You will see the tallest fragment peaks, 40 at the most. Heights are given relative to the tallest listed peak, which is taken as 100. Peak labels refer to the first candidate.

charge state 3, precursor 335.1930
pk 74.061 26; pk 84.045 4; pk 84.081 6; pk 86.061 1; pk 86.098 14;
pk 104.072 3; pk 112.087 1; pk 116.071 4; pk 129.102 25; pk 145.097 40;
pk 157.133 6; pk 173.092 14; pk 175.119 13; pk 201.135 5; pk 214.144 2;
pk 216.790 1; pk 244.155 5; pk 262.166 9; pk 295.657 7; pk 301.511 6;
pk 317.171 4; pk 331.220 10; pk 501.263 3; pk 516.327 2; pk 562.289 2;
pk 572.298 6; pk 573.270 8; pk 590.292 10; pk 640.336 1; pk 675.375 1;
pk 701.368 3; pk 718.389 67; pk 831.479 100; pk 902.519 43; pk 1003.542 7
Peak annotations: 74.061 [a1], 84.081 [imm K-NH3], 86.098 [imm L/I], 112.087 [imm R-NH3], 145.097 [a2], 173.092 [b2], 175.119 [y1], 295.657 [y5++], 301.511 [y8+++], 331.220 [y2], 573.270 [y5-NH3], 701.368 [y6-NH3], 718.389 [y6], 831.479 [y7], 902.519 [y8]
Assignment: TAIKGSDRR
Confidence: 99%
Modified residues: none
Monoisotopic mass: 1002.5570 Da
Precursor mass error: +0.1 ppm
Matched intensity: 78%
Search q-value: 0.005
Protein: Eukaryotic translation initiation factor 2D (EIF2D, P41214)
Position in protein: 12-20
Species: Homo sapiens

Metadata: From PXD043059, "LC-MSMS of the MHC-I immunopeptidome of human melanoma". Taxonomy: Homo sapiens. The sample: extract: MHC class I immunoprecipitated peptides. Note that the peptides were measured with no protease digestion. Mass spectrometer used: orbitrap.